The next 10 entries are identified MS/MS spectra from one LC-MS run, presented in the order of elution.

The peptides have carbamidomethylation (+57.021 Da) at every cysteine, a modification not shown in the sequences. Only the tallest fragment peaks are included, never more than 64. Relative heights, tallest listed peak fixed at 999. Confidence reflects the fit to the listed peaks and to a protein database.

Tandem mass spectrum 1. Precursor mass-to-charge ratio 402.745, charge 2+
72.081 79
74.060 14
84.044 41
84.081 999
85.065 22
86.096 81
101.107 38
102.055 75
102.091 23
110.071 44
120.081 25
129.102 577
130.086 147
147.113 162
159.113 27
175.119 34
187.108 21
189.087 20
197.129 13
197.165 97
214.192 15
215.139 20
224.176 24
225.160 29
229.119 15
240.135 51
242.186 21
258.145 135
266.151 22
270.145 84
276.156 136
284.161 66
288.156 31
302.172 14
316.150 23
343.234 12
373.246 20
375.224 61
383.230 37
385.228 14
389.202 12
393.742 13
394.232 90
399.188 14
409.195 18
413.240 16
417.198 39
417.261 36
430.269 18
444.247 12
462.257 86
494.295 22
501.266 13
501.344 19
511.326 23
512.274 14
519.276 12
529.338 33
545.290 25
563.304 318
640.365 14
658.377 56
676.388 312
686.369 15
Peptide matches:
  KLTSVEK 99%
Fragment annotation: 147.113 [y1], 276.156 [y2], 375.224 [y3], 462.257 [y4], 563.304 [y5], 676.388 [y6], 242.186 [b2], 343.234 [b3], 430.269 [b4], 529.338 [b5], 658.377 [b6], 129.102 [y1-H2O], 130.086 [y1-NH3], 258.145 [y2-H2O], 444.247 [y4-H2O], 545.290 [y5-H2O], 224.176 [b2-H2O], 225.160 [b2-NH3], 413.240 [b4-NH3], 511.326 [b5-H2O], 640.365 [b6-H2O], 101.107 [a1], 214.192 [a2], 501.344 [a5], 393.742 [p-H2O²⁺], 394.232 [p-NH3²⁺], 159.113 [int. SV-CO], 187.108 [int. SV], 189.087 [int. TS], 197.129 [int. LT-H2O], 215.139 [int. LT], 229.119 [int. VE], 270.145 [int. TSV-H2O], 284.161 [int. LTS-H2O], 288.156 [int. TSV], 302.172 [int. LTS], 316.150 [int. SVE], 417.198 [int. TSVE], 72.081 [V immonium], 74.060 [T immonium], 84.044 [E-H2O immonium], 84.081 [K-NH3 immonium], 86.096 [L/I immonium], 102.055 [E immonium]

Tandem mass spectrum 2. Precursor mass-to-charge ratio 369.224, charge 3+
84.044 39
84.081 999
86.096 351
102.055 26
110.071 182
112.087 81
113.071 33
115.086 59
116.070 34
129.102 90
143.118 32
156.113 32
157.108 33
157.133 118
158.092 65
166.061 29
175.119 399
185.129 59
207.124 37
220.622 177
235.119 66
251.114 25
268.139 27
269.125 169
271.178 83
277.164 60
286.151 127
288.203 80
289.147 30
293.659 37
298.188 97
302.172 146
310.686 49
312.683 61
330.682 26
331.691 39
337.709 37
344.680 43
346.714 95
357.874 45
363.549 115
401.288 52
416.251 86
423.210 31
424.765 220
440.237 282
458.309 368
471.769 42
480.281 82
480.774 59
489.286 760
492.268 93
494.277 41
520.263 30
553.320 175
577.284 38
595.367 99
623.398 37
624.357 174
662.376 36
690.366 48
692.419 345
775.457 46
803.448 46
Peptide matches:
  KERPHGILR 99%
Fragment annotation: 175.119 [y1], 288.203 [y2], 401.288 [y3], 458.309 [y4], 595.367 [y5], 298.188 [y5²⁺], 692.419 [y6], 346.714 [y6²⁺], 424.765 [y7²⁺], 489.286 [y8²⁺], 157.108 [y1-H2O], 158.092 [y1-NH3], 271.178 [y2-NH3], 416.251 [y7-NH3²⁺], 480.281 [y8-H2O²⁺], 480.774 [y8-NH3²⁺], 494.277 [b4-NH3], 344.680 [b6-NH3²⁺], 363.549 [p-NH3³⁺], 207.124 [int. PH-CO], 235.119 [int. PH], 268.139 [int. ER-H2O], 286.151 [int. ER], 520.263 [int. ERPH], 84.044 [E-H2O immonium], 84.081 [K-NH3 immonium], 86.096 [L/I immonium], 102.055 [E immonium], 110.071 [H immonium], 112.087 [R-NH3 immonium]

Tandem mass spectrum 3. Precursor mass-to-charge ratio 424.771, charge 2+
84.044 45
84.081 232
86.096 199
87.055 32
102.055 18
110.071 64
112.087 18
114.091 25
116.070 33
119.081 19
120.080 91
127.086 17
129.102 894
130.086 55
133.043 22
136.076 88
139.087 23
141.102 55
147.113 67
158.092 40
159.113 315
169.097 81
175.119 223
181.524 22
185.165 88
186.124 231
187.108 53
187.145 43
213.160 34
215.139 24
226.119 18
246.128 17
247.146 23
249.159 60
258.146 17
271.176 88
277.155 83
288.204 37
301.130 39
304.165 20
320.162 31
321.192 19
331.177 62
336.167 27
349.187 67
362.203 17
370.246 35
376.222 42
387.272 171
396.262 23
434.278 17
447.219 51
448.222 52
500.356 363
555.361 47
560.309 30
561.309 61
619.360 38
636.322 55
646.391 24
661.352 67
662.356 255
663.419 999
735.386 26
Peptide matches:
  GKYIVLR 99%
Fragment annotation: 175.119 [y1], 288.204 [y2], 387.272 [y3], 500.356 [y4], 663.419 [y5], 396.262 [y6²⁺], 186.124 [b2], 349.187 [b3], 158.092 [y1-NH3], 271.176 [y2-NH3], 370.246 [y3-NH3], 646.391 [y5-NH3], 169.097 [b2-NH3], 331.177 [b3-H2O], 321.192 [a3], 185.165 [int. IV-CO], 213.160 [int. IV], 249.159 [int. YI-CO], 277.155 [int. YI], 376.222 [int. YIV], 84.081 [K-NH3 immonium], 86.096 [L/I immonium], 112.087 [R-NH3 immonium], 136.076 [Y immonium]

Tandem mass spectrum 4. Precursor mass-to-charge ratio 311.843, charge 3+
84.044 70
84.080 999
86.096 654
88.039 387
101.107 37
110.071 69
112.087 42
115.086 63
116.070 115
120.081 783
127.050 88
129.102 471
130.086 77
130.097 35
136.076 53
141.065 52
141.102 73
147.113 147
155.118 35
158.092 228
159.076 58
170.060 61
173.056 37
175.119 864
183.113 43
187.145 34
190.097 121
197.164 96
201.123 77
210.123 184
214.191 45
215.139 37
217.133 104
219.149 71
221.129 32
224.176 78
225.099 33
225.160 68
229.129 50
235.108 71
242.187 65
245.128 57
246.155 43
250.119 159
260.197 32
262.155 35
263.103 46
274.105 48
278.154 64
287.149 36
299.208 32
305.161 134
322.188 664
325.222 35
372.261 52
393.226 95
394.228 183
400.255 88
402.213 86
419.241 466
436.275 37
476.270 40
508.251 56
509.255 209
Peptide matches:
  KLTGDPFR 99%
Fragment annotation: 175.119 [y1], 322.188 [y2], 419.241 [y3], 210.123 [y3²⁺], 242.187 [b2], 400.255 [b4], 158.092 [y1-NH3], 305.161 [y2-NH3], 402.213 [y3-NH3], 224.176 [b2-H2O], 225.160 [b2-NH3], 325.222 [b3-H2O], 101.107 [a1], 214.191 [a2], 372.261 [a4], 141.065 [int. TG-H2O], 159.076 [int. TG], 173.056 [int. GD], 187.145 [int. LT-CO], 215.139 [int. LT], 217.133 [int. PF-CO], 245.128 [int. PF], 274.105 [int. TGD], 84.080 [K-NH3 immonium], 86.096 [L/I immonium], 88.039 [D immonium], 112.087 [R-NH3 immonium], 120.081 [F immonium]

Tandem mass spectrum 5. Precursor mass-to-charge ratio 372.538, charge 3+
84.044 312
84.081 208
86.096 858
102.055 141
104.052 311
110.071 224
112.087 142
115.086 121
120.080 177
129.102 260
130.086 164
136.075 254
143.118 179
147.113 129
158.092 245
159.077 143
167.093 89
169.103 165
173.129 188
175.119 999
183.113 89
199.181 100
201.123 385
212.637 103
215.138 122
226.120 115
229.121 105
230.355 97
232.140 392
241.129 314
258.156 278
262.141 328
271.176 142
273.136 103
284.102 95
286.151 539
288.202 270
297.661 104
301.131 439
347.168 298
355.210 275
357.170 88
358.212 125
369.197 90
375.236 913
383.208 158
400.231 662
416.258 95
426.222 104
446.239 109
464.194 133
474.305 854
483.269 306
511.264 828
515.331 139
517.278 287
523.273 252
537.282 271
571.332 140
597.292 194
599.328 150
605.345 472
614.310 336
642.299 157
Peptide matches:
  REPQMVSLR 99%
Fragment annotation: 175.119 [y1], 288.202 [y2], 375.236 [y3], 474.305 [y4], 605.345 [y5], 286.151 [b2], 383.208 [b3], 511.264 [b4], 642.299 [b5], 158.092 [y1-NH3], 271.176 [y2-NH3], 358.212 [y3-NH3], 258.156 [a2], 355.210 [a3], 483.269 [a4], 614.310 [a5], 173.129 [int. SL-CO], 183.113 [int. SL-H2O], 201.123 [int. SL], 226.120 [int. PQ], 84.044 [E-H2O immonium], 86.096 [L/I immonium], 102.055 [E immonium], 104.052 [M immonium], 112.087 [R-NH3 immonium]

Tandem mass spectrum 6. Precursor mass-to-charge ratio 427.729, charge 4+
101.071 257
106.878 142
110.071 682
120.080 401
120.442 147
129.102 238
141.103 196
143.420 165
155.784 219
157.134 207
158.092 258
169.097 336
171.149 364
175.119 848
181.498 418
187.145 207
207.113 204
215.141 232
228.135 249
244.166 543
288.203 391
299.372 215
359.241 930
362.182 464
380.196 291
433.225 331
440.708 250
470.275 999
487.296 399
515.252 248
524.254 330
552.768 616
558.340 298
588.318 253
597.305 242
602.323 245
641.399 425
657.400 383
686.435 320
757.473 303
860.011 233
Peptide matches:
  EIHAYVGHTGGVQAIR 90%
Fragment annotation: 175.119 [y1], 288.203 [y2], 359.241 [y3], 487.296 [y4], 380.196 [b3], 158.092 [y1-NH3], 470.275 [y4-NH3], 362.182 [b3-H2O], 433.225 [b4-H2O], 524.254 [b10-H2O²⁺], 552.768 [b11-H2O²⁺], 215.141 [a2], 228.135 [int. VQ], 101.071 [Q immonium], 110.071 [H immonium]

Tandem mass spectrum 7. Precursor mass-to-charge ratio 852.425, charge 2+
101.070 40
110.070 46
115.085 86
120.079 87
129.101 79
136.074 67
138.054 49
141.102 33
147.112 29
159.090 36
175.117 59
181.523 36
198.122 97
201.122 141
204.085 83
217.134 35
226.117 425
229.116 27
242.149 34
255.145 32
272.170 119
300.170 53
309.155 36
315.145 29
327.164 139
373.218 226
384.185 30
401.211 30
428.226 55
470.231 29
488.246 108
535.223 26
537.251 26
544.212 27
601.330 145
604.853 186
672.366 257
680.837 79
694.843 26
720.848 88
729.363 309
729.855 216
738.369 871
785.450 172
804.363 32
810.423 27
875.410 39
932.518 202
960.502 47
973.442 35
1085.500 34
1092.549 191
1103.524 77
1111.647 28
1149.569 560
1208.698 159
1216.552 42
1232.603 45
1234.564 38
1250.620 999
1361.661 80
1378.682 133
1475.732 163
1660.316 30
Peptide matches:
  DLPQTGCFLALDTPR 99%
Fragment annotation: 175.117 [y1], 272.170 [y2], 373.218 [y3], 488.246 [y4], 601.330 [y5], 672.366 [y6], 785.450 [y7], 932.518 [y8], 1092.549 [y9], 1149.569 [y10], 1250.620 [y11], 1378.682 [y12], 1475.732 [y13], 738.369 [y13²⁺], 229.116 [b2], 1103.524 [b10], 255.145 [y2-NH3], 470.231 [y4-H2O], 1232.603 [y11-H2O], 1361.661 [y12-NH3], 680.837 [y12-H2O²⁺], 729.363 [y13-H2O²⁺], 729.855 [y13-NH3²⁺], 1085.500 [b10-H2O], 201.122 [a2], 198.122 [int. PQ-CO], 226.117 [int. PQ], 309.155 [int. PQT-H2O], 327.164 [int. PQT], 384.185 [int. PQTG], 101.070 [Q immonium], 120.079 [F immonium]

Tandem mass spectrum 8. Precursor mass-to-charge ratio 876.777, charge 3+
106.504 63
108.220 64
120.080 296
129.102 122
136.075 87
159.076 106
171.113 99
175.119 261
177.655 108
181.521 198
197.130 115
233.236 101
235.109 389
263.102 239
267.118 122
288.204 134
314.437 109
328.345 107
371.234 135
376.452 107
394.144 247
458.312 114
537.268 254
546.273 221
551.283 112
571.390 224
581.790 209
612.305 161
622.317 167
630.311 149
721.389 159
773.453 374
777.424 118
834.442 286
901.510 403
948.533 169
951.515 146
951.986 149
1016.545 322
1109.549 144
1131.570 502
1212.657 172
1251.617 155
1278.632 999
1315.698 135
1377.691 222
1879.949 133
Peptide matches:
  LTAGASEPPPTSAAVFDDGASDIAVLR 90%
Fragment annotation: 175.119 [y1], 288.204 [y2], 458.312 [y4], 571.390 [y5], 773.453 [y7], 901.510 [y9], 1016.545 [y10], 1131.570 [y11], 1278.632 [y12], 1377.691 [y13], 630.311 [b7], 1109.549 [b12], 1251.617 [b14], 197.130 [b2-H2O], 612.305 [b7-H2O], 159.076 [int. AS], 171.113 [int. AV], 235.109 [int. FD-CO], 263.102 [int. FD], 551.283 [int. PPPTSA], 120.080 [F immonium]

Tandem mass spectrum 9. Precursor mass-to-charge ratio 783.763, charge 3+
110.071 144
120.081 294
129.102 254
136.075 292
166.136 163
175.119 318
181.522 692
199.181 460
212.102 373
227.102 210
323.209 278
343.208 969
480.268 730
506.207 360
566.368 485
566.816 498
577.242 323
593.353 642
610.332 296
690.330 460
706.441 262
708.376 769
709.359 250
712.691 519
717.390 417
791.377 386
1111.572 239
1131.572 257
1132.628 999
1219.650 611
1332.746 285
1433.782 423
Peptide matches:
  LLPNFM(+15.99)AITLSPSNQIIHPAR 90%
Fragment annotation: 175.119 [y1], 343.208 [y3], 480.268 [y4], 593.353 [y5], 706.441 [y6], 1132.628 [y10], 566.816 [y10²⁺], 1219.650 [y11], 610.332 [y11²⁺], 1332.746 [y12], 1433.782 [y13], 717.390 [y13²⁺], 708.376 [y19³⁺], 199.181 [a2], 212.102 [int. PN], 506.207 [int. PNFM(+15.99)], 577.242 [int. PNFM(+15.99)A], 690.330 [int. PNFM(+15.99)AI], 110.071 [H immonium], 120.081 [F immonium]

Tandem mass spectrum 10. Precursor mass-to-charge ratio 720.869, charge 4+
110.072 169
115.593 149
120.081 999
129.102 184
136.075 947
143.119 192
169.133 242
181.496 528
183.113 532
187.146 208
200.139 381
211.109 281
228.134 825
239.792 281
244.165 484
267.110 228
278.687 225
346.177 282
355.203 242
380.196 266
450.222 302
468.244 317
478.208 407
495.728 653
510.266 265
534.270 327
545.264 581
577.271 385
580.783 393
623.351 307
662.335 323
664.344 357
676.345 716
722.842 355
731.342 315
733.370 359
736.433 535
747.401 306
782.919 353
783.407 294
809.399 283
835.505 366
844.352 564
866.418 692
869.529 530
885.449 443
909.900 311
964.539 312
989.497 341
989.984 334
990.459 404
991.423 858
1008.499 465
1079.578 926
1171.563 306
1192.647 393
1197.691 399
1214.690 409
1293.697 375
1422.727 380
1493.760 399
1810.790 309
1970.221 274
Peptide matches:
  LNPEGGHVVGPCVAAETLDEVLIHEPK 99%
Fragment annotation: 244.165 [y2], 510.266 [y4], 623.351 [y5], 736.433 [y6], 835.505 [y7], 964.539 [y8], 1079.578 [y9], 1192.647 [y10], 1293.697 [y11], 1422.727 [y12], 1493.760 [y13], 747.401 [y13²⁺], 782.919 [y14²⁺], 989.497 [y18²⁺], 228.134 [b2], 129.102 [y1-H2O], 355.203 [y3-H2O], 211.109 [b2-NH3], 885.449 [b9-H2O], 200.139 [a2], 577.271 [int. PEGGHV], 110.072 [H immonium]
Likely interfering peptide: TPQEICDFYAAGFQAMNAK (3+, m/z 721.33): 534.270 [y5], 809.399 [y7], 844.352 [b7], 866.418 [y8], 991.423 [b8]

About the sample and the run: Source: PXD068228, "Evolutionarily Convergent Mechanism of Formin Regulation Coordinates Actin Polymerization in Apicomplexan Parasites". The analysed material came from Toxoplasma gondii ME49. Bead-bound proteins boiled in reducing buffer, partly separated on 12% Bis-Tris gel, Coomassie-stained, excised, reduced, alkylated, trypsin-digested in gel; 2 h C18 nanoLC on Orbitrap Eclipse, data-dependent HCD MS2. Sample details: strain: ME49; extract: in-gel tryptic digest. Protease for the digest: trypsin. The spectra were recorded on Orbitrap Eclipse.